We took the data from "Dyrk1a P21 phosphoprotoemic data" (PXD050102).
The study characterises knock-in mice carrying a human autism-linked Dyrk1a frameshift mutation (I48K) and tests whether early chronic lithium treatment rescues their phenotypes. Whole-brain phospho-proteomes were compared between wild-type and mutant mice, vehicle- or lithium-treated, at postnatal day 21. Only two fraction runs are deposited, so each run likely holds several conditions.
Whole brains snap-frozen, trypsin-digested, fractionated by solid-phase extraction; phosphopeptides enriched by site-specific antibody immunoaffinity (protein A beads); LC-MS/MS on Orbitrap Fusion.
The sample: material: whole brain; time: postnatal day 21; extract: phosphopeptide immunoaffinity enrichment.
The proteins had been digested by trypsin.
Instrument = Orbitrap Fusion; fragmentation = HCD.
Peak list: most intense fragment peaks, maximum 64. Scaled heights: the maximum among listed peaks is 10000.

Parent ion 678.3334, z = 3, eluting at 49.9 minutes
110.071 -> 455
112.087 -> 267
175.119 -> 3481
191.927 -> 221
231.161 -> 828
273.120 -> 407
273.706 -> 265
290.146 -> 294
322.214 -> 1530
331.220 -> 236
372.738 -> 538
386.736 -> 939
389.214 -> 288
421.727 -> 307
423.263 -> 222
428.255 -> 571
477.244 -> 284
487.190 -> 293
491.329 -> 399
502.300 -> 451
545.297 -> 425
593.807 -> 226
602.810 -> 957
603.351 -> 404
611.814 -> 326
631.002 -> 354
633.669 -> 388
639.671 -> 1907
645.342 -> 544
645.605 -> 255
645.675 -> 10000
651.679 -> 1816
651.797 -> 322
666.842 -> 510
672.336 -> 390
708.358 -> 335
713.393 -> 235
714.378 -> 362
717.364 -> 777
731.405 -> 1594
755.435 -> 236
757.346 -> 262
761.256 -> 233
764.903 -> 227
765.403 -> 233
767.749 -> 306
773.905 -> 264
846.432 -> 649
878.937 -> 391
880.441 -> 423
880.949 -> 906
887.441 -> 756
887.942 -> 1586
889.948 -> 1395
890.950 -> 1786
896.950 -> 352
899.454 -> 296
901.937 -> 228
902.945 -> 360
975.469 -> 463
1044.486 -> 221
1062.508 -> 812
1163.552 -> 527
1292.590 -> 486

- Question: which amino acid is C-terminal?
  Residue: arginine (R).

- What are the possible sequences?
  [+304.2071]-RIS[+79.9663]ETSEDQTLVDR (high, 99%)

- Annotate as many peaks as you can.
  112.087 (immonium R-NH3) | 175.119 (y1) | 231.161 (b1++) | 273.120 (y2-NH3) | 290.146 (y2) | 322.214 (b3-H3PO4++) | 386.736 (b4-H3PO4++) | 389.214 (y3) | 477.244 (b5-H2O++) | 502.300 (y4) | 545.297 (b7-H3PO4++) | 602.810 (b8-H3PO4++) | 603.351 (y5) | 645.675 (precursor-H3PO4+++) | 651.797 (b8++) | 666.842 (b9-H3PO4++) | 672.336 (precursor-H2O+++) | 714.378 (y6-NH3) | 717.364 (b10-H3PO4++) | 731.405 (y6) | 757.346 (b10-H2O++) | 773.905 (b11-H3PO4++) | 846.432 (y7) | 880.949 (b13-H3PO4++) | 975.469 (y8) | 1044.486 (y9-H2O) | 1062.508 (y9) | 1163.552 (y10) | 1292.590 (y11)

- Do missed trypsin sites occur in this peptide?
  1 in total, after R1.

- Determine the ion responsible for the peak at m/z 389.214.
  At m/z 389.214 the ion is y3, which denotes the last 3 residues (VDR), charge 1+.

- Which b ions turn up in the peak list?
  b1 and b8.